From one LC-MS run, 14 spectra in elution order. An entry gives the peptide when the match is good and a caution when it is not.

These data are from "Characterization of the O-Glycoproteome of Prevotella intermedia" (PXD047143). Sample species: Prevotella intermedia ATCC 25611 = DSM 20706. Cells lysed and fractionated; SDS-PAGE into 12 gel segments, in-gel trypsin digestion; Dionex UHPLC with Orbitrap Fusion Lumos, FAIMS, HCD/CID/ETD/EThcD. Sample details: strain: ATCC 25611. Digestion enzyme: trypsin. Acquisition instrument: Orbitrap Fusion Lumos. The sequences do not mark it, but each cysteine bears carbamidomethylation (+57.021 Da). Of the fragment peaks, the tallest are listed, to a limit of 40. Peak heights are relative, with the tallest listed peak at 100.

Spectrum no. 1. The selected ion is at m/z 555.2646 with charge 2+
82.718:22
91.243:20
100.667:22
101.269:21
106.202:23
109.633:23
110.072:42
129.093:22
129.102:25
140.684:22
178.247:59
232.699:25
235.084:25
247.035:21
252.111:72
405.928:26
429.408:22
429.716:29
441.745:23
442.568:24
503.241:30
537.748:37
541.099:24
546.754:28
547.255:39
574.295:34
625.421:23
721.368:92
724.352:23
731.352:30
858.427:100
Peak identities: 858.43: y7+; 721.37: y6+; 252.11: b2+; 110.07: imm(H); 574.30: y5+; 429.72: y7++; 546.75: prec-NH3++; 235.08: b2-NH3+
Leading candidate: NHHFQVGDR 65%

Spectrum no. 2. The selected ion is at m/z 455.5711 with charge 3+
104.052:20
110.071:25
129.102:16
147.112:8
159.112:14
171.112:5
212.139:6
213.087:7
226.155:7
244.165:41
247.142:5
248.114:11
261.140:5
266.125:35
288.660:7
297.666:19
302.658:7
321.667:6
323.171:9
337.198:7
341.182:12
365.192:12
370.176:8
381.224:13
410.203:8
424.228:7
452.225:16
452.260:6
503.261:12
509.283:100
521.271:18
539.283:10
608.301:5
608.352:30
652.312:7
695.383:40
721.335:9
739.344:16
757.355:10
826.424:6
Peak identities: 509.28: y5+; 244.17: y2+; 695.38: y7+; 266.13: internal GAH; 608.35: y6+; 110.07: imm(H); 104.05: imm(M); 521.27: b5-H2O+; 739.34: b7-H2O+; 129.10: y1-H2O+; 381.22: y3+; 341.18: b3+; 365.19: internal VGAH; 539.28: b5+; 757.36: b7+; 323.17: b3-H2O+; 147.11: y1+; 370.18: b7-H2O++; 226.16: y2-H2O+; 652.31: b6-H2O+; 213.09: b2+; 452.26: y4+; 826.42: y8+; 261.14: b5-H2O++
Leading candidate: (+26.02)-EGKPTMSVGAHPK 85%
Modifications: an acetaldehyde adduct on the N-terminus
Precursor error: -0.3 ppm
Taxon: Prevotella intermedia

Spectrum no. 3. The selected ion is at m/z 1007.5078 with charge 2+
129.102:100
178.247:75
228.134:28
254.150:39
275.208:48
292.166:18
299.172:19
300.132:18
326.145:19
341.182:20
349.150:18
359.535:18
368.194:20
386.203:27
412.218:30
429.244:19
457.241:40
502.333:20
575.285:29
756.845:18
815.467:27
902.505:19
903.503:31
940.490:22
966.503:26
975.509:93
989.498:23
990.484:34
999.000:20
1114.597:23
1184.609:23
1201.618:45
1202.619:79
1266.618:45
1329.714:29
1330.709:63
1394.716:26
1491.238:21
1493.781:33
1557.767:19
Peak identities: 129.10: y1-H2O+; 1202.62: y12-CH4SO+ M+1; 1330.71: y13-CH4SO+ M+1; 275.21: y2+; 1201.62: y12-CH4SO+; 457.24: b5+; 254.15: b3-H2O+; 903.50: y9+ M+1; 1329.71: y13-CH4SO+; 815.47: y8+; 386.20: b4+; 502.33: y4+; 368.19: b4-H2O+; 429.24: a5+; 902.51: y9+
Leading candidate: ASLNAYKSM(+15.99)ESGANANLKK via the M+1 peak 90%
Modifications: oxidation on M9
Taxon: Prevotella intermedia

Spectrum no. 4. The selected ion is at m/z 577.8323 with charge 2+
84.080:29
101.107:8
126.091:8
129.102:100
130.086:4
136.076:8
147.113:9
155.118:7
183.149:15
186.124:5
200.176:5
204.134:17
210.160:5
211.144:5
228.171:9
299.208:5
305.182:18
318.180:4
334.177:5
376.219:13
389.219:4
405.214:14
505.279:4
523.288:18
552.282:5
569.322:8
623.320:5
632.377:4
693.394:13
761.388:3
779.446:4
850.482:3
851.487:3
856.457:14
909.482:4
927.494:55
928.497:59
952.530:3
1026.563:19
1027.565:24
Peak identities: 129.10: y1-H2O+; 928.50: y8+ M+1; 927.49: y8+; 84.08: imm(K-NH3); 1027.57: y9+ M+1; 1026.56: y9+; 523.29: y5+; 305.18: y3+; 204.13: y2+; 405.21: internal AYK(+42.01); 856.46: y7+; 376.22: y4+; 693.39: y6+; 228.17: b2+; 147.11: y1+; 136.08: imm(Y); 569.32: prec-NH3++; 126.09: imm(K(ac)-NH3); 101.11: a1+; 334.18: internal YK(+42.01); 211.14: b2-NH3+; 200.18: a2+; 186.12: y2-H2O+; 552.28: internal AYK(+42.01)F; 210.16: b2-H2O+; 299.21: b3+; 130.09: y1-NH3+; 389.22: internal K(+42.01)FA; 779.45: b6+; 632.38: b5+; 909.48: y8-H2O+; 318.18: internal K(+42.01)F; 505.28: y5-H2O+; 851.49: b7+ M+1; 850.48: b7+
Leading candidate: KVAYK(+42.01)FATGK 90%
Modifications: acetylation on K5
Precursor error: +0.4 ppm

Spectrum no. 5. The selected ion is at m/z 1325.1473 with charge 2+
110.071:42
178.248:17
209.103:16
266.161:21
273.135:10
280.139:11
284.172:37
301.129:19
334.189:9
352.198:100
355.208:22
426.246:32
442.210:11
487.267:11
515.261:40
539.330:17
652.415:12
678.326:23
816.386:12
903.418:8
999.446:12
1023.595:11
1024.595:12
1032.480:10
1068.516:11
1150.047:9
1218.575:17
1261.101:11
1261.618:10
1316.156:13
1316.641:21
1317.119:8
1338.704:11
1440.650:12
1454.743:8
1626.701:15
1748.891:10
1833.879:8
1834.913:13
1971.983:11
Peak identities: 352.20: b3+; 110.07: imm(H); 515.26: b4+; 284.17: y2+; 426.25: y4+; 678.33: b5+; 355.21: y3+; 1316.64: prec-NH3++; 266.16: y2-H2O+; 301.13: internal HY; 539.33: y5+; 209.10: internal AH; 1626.70: b13+; 1834.91: y16+; 999.45: b16++; 652.42: y6+; 1024.60: y9+ M+1; 1023.60: y9+; 280.14: internal AAH; 487.27: a4+; 1338.70: y12+; 273.14: internal HY-CO; 334.19: b3-H2O+
Leading candidate: TIHYYHSFFN(+0.98)EADNKEIIAAHK 75%; TIHYYHSFFNEADNKEIIAAHK via the M+1 peak 5%; TIHYYHSFFNEADNKELIAAHK via the M+1 peak 5%

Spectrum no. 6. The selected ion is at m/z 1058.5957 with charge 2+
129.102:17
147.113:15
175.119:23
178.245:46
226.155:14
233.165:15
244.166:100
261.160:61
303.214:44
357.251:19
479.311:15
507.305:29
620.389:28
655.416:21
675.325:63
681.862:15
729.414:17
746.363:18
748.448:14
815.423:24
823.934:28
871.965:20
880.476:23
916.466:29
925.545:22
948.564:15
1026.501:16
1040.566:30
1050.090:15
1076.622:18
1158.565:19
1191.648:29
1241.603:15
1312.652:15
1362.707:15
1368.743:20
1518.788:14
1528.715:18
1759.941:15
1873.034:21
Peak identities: 244.17: y2+; 1040.57: y10+; 1191.65: b10+; 507.31: b4+; 823.93: b15++; 620.39: b5+; 815.42: b15-NH3++; 880.48: b16++; 925.55: y9+; 1873.03: b17+; 655.42: y6+; 871.97: b16-NH3++; 1368.74: y13+; 357.25: y3+; 1076.62: b9+; 129.10: y1-H2O+; 1050.09: prec-NH3++; 1759.94: b16+; 147.11: y1+; 479.31: a4+; 948.56: b8+; 1362.71: b12+; 681.86: b12++; 226.16: y2-H2O+; 1518.79: b14+; 748.45: b6+
Leading candidate: LKQHLQSLQS(+27.99)GNVGQLLPK 90%
Modifications: formylation on S10
Precursor error: -1.5 ppm

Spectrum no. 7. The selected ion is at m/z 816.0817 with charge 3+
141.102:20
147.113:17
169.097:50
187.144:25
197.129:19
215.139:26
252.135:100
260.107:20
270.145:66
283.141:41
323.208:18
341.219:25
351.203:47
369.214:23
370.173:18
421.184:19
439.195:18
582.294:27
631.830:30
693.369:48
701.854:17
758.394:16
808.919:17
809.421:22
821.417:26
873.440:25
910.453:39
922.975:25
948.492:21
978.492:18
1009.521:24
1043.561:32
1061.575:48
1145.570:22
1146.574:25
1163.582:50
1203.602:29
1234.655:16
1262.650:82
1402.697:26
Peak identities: 910.45: y8+; 1203.60: y11+; 1402.70: y13+; 215.14: b2+; 187.14: a2+; 873.44: y16++; 922.98: y17++; 1146.57: y10+; 1009.52: y9+; 809.42: y15++ M+1; 197.13: b2-H2O+; 978.49: y18-NH3++; 701.85: y13++; 808.92: y15++; 147.11: y1+; 758.39: y14++
Leading candidate: LTMQQVETIAQGHVYTGE(+14.02)DALK 65%; LTMQQVETIAQGHVYTGED(+14.02)ALK 20%

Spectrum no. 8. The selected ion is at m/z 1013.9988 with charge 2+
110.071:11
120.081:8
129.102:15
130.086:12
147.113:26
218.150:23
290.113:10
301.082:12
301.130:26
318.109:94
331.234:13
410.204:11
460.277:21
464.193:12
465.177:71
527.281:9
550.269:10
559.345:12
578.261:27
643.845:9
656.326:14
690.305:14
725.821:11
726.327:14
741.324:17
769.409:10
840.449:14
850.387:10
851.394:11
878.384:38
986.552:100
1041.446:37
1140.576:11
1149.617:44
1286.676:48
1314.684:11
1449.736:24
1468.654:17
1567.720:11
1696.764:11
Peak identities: 986.55: y10+; 318.11: b2+; 465.18: b3+; 1286.68: y12+; 1149.62: y11+; 878.38: b6+; 1041.45: b7+; 578.26: b4+; 147.11: y1+; 301.13: internal YH; 1449.74: y13+; 218.15: y2+; 460.28: y4+; 1468.65: b12+; 741.32: b5+; 129.10: y1-H2O+; 726.33: b12-H2O++ M+1; 690.31: b11-H2O++; 331.23: y3+; 559.35: y5+; 464.19: internal YHY; 130.09: y1-NH3+; 725.82: b12-H2O++; 110.07: imm(H); 1696.76: b14+; 1567.72: b13+; 851.39: a6+ M+1; 290.11: a2+; 850.39: a6+; 550.27: a4+; 527.28: internal PSATAV; 643.85: y12++; 120.08: imm(F)
Leading candidate: DW(+15.99)FLYHYPSATAVELAK 75%

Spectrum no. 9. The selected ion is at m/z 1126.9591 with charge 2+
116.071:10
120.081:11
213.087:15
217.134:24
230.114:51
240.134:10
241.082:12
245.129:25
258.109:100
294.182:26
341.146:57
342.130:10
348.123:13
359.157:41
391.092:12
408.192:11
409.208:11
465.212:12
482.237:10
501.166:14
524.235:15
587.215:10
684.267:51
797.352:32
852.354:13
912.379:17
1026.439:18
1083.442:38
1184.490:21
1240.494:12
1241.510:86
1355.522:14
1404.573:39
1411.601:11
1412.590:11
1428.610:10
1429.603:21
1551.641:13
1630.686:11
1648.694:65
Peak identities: 258.11: b2+; 1241.51: y11+; 1648.69: y14+; 341.15: b3-H2O+; 230.11: a2+; 684.27: y5+; 359.16: b3+; 1404.57: y12+; 1083.44: y9+; 797.35: y6+; 294.18: y2+; 245.13: internal PF; 217.13: internal PF-CO; 1184.49: y10+; 912.38: y7+; 524.24: y4+; 213.09: internal DP; 348.12: internal TMD; 1551.64: y13+; 391.09: internal CDD; 465.21: internal PFYG; 241.08: b2-NH3+; 120.08: imm(F); 1630.69: y14-H2O+; 408.19: internal PFY; 409.21: y3+; 342.13: b3-NH3+; 587.22: b5-H2O+
Leading candidate: NE(+14.02)TMDPFYGTGNDICDDFK 90%
Modifications: methylation on E2
Precursor error: -0.1 ppm

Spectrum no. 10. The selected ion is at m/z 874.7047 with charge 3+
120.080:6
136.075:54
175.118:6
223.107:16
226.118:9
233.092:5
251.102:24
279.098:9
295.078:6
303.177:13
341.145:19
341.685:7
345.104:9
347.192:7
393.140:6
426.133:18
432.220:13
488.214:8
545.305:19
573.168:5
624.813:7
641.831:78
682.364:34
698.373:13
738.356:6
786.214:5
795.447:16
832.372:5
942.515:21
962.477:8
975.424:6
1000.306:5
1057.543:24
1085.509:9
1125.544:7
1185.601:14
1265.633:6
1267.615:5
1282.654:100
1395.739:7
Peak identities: 1282.65: y10+; 641.83: y10++; 136.08: imm(Y); 682.36: y5+; 1057.54: y8+; 251.10: a2+; 942.52: y7+; 545.31: y4+; 341.15: internal PQD; 795.45: y6+; 1185.60: y9+; 303.18: y2+; 698.37: y11++; 432.22: y3+; 226.12: internal PQ; 279.10: b2+; 345.10: internal DND; 488.21: internal PQDF; 341.69: y5++; 1395.74: y11+; 175.12: y1+; 393.14: internal NDY; 295.08: internal MM(+31.99); 1265.63: y10-NH3+; 738.36: internal PQDFLH; 120.08: imm(F); 573.17: b4+; 1000.31: b8-CH4SO+
Leading candidate: DYMM(+31.99)M(+15.99)DNDYLPQDFLHLEQR 55%; DYM(+31.99)MM(+15.99)DNDYLPQDFLHLEQR 30%

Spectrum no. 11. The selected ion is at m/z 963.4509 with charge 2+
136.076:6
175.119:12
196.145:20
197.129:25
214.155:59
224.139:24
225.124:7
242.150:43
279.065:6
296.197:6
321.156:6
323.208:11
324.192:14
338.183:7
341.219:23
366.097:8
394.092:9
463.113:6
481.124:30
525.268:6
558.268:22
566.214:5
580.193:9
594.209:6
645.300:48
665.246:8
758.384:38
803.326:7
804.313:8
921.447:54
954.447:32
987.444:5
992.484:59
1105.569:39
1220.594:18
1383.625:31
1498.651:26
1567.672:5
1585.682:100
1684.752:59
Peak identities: 1585.68: y13+; 1684.75: y14+; 214.16: a2+; 992.48: y8+; 921.45: y7+; 645.30: y5+; 242.15: b2+; 1105.57: y9+; 758.38: y6+; 954.45: prec-H2O++; 1383.63: y11+; 481.12: internal SDM(+31.99)D; 1498.65: y12+; 224.14: b2-H2O+; 341.22: b3+; 558.27: y4+; 1220.59: y10+; 324.19: b3-NH3+; 175.12: y1+; 323.21: b3-H2O+; 394.09: internal DM(+31.99)D; 366.10: internal SDM(+31.99); 804.31: b7-NH3+; 225.12: b2-NH3+; 803.33: b7-H2O+; 338.18: y2+; 279.07: internal DM(+31.99); 321.16: y2-NH3+; 525.27: b5-H2O+; 136.08: imm(Y); 987.44: b9-H2O+; 1567.67: y13-H2O+
Leading candidate: QLVSDM(+31.99)DLAYLSGYYR 90%
Modifications: dioxidation on M6
Precursor error: -0.2 ppm

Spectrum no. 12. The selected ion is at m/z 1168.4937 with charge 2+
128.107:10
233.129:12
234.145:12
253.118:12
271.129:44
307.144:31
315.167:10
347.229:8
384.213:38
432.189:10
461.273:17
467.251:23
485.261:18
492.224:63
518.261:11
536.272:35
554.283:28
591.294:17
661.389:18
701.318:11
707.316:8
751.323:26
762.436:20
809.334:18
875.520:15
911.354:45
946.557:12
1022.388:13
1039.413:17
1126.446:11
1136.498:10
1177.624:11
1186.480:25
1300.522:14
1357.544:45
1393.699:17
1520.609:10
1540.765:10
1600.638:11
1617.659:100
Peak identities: 1617.66: y13+; 492.22: y4+; 1357.54: y11+; 911.35: y7+; 271.13: b2+; 384.21: b3+; 307.14: y2+; 554.28: b5-H2O+; 751.32: y6+; 1186.48: y9+; 467.25: b4-H2O+; 809.33: y13++; 485.26: b4+; 591.29: y5+; 1039.41: y8+; 1300.52: y10+; 1022.39: y8-NH3+; 253.12: b2-H2O+; 1600.64: y13-NH3+; 701.32: b6-H2O+; 432.19: internal PYGN; 1136.50: prec-CH4SO++; 128.11: a1+; 1520.61: y12+; 707.32: internal PYGNFQ
Leading candidate: (+42.01)-LDLTSM(+15.99)PYGNFQCCVGQCK 85%
Modifications: acetylation on the N-terminus and oxidation on M6
Precursor error: -0.6 ppm
Taxon: Prevotella intermedia

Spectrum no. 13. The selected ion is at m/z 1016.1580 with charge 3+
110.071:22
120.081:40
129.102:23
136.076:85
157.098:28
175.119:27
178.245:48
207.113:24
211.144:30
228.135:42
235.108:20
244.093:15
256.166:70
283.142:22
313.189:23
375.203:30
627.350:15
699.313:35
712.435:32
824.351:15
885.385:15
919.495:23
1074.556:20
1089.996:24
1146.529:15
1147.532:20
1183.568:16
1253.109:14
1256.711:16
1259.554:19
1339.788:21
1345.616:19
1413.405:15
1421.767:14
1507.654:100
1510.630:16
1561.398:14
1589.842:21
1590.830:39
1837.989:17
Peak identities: 1507.65: y12+; 136.08: imm(Y); 256.17: b3+; 228.14: internal VQ; 120.08: imm(F); 699.31: y5+; 157.10: b2+; 175.12: y1+; 129.10: a2+; 110.07: imm(H); 1345.62: y23++; 885.39: y7+; 244.09: internal QD
Leading candidate: GVVVGVQDIGFDLTHPTFYNADMTEYR via the M+2 peak 90%
Modifications: none

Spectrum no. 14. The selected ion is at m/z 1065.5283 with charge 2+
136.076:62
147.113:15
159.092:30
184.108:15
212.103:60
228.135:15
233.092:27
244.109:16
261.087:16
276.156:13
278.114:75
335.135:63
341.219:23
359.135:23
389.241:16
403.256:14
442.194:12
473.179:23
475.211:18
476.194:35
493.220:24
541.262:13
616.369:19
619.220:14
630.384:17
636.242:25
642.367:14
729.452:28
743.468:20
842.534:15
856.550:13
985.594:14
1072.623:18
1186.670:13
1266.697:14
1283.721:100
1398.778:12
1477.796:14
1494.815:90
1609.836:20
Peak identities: 1283.72: y11+; 1494.82: y13+; 278.11: b2+; 335.14: b3+; 136.08: imm(Y); 212.10: internal PN; 159.09: imm(W); 729.45: y6+; 636.24: b5+; 359.14: internal GWD; 341.22: internal ILN; 473.18: internal NGWD; 1609.84: y14+; 616.37: y5+; 1072.62: y9+; 389.24: y3+; 244.11: internal GW; 261.09: b2-NH3+; 842.53: y7+; 147.11: y1+; 184.11: internal PN-CO; 228.14: internal LN; 619.22: b5-NH3+; 642.37: y11++; 1266.70: y11-NH3+; 985.59: y8+; 1477.80: y13-NH3+; 276.16: y2+; 1186.67: y10+; 442.19: internal PNSE(+14.02)
Leading candidate: YNGWDPNPNSE(+14.02)ILNLLEK 75%